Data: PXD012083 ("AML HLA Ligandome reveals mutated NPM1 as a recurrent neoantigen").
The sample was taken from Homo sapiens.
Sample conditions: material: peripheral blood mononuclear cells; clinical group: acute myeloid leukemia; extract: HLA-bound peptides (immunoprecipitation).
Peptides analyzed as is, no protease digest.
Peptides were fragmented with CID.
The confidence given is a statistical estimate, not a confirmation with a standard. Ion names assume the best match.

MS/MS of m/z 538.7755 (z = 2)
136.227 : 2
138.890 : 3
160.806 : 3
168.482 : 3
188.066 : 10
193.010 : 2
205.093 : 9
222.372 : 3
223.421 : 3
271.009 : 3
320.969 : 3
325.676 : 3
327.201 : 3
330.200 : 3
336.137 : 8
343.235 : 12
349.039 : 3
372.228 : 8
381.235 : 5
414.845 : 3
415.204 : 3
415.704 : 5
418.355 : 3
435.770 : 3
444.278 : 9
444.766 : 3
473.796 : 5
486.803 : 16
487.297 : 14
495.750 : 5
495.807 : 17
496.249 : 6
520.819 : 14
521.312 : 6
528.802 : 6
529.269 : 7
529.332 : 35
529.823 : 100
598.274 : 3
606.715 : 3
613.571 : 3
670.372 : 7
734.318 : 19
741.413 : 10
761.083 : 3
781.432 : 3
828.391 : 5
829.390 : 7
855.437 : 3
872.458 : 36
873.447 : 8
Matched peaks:
y1 +W 205.093
y2 +M 336.137
y6 734.318
b3 +KTL 343.235
b6 +PTE 670.372
b7 +A 741.413
b8 +M 872.458
y7-H2O 829.390
b8-NH3 855.437
Candidate: KTLPTEAMW
Assignment confidence: 0.98
Chemical formula: C49H77N11O14S | Precursor mass error: -0.7 ppm | Species: Homo sapiens